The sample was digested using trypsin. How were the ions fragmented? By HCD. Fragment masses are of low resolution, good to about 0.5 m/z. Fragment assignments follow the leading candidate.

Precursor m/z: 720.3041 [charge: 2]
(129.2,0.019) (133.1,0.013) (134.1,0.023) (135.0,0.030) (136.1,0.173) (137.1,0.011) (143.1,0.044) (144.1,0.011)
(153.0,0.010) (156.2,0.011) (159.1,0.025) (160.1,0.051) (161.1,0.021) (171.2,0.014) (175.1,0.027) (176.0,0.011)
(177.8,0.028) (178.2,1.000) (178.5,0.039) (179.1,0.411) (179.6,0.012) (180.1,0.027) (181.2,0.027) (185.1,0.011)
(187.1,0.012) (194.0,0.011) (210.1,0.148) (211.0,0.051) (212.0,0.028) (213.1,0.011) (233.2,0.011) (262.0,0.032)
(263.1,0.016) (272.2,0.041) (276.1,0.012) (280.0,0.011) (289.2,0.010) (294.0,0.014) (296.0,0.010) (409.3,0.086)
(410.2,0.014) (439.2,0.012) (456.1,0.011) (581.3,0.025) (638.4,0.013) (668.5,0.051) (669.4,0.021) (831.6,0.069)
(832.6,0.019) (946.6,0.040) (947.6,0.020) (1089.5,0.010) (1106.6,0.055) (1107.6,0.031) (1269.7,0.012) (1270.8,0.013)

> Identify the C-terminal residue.
R, that is, arginine.

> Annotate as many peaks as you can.
136.1,imm. Y
143.1,a(2)+
175.1,y(1)+
272.2,y(2)+
409.3,y(3)+
410.2,y(3)+ iso1
668.5,y(6)+
669.4,y(6)+ iso1
946.6,y(8)+
947.6,y(8)+ iso1
1106.6,y(9)+
1107.6,y(9)+ iso1

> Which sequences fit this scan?
GLYC(cam)DYSGDHPR (firm, 99%)

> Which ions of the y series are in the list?
y1, y2, y3, y6, y8 and y9.

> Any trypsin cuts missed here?
It has none.

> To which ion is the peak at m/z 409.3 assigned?
The signal at m/z 409.3 is annotated y(3)+: the last 3 residues (HPR), charge 1+.